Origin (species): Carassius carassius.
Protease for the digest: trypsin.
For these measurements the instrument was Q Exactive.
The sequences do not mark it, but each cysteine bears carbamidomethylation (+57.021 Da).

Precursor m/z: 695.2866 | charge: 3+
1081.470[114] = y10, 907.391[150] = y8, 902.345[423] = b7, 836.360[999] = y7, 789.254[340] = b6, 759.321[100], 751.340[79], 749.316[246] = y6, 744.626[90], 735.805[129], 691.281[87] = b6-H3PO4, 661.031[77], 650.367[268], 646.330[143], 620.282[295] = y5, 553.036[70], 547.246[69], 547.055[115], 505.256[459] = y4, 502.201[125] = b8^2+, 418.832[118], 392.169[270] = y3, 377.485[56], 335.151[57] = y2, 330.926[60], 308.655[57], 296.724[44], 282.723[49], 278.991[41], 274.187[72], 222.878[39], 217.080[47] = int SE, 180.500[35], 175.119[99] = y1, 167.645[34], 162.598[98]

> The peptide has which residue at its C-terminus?
R (arginine).

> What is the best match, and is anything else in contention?
1) KGCS(+79.97)FEITSSASEDLGCR (prob. 98%)

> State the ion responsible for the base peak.
The signal at m/z 836.360 is annotated y7: the last 7 residues (SEDLGCR), charge 1+.

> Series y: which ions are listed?
y1, y2, y3, y4, y5, y6, y7, y8 and y10.